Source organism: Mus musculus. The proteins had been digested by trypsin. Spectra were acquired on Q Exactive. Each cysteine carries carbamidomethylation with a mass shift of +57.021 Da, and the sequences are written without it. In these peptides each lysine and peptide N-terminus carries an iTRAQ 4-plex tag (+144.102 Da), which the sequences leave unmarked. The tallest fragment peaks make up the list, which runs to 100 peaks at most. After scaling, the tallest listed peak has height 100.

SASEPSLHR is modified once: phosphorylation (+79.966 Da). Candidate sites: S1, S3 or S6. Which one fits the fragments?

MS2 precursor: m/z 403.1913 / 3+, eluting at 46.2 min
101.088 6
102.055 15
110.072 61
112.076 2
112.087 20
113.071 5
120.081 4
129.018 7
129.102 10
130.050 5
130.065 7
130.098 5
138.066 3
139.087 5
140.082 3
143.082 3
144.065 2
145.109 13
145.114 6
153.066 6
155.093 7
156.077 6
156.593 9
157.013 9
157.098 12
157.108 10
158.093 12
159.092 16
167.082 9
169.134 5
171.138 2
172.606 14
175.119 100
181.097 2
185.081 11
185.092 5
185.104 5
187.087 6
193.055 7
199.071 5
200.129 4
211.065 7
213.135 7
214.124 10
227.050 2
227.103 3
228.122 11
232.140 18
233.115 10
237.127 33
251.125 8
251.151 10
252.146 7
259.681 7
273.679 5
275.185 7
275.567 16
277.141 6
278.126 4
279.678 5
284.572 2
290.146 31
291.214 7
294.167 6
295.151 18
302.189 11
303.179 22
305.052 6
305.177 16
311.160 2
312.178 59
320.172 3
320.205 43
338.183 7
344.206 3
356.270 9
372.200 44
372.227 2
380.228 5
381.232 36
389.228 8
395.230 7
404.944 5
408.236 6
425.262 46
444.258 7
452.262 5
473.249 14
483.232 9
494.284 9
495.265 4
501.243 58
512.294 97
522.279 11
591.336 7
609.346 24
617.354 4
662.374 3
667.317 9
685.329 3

Supporting ion data: b1 at 232.140 and b2 at 303.179. Fit: S3, not S1. S3 fits y5²⁺ at 305.177, y4 at 512.294 and y5 at 609.346; the alternative, S6, fails to. It is on S3, making the peptide SAS[+79.9663]EPSLHR.

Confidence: confident
Fragment assignments: y1 +R = 175.12 | y2 +H = 312.18 | y2²⁺ = 156.59 | y3 +L = 425.26 | y3²⁺ = 213.14 | y4 +S = 512.29 | y5 +P = 609.35 | y5²⁺ = 305.18 | b1 +S = 232.14 | b2 +A = 303.18 | y1-H2O = 157.11 | y1-NH3 = 158.09 | y2-H2O = 294.17 | y2-NH3 = 295.15 | y3-NH3 = 408.24 | y4-H2O = 494.28 | y4-NH3 = 495.27 | y5-H2O = 591.34 | b3-H3PO4 = 372.20 | b4-H3PO4 = 501.24 | b6-H3PO4 = 685.33 | a2 = 275.19 | int PS-CO = 157.10 | int PS-H2O = 167.08 | int PS = 185.09 | int EP = 227.10 | int LH = 251.15 | int SLH-H2O = 320.17 | int SLH = 338.18 | immonium E = 102.06 | immonium H = 110.07 | immonium R-NH3 = 112.09 | cleaved tag = 145.11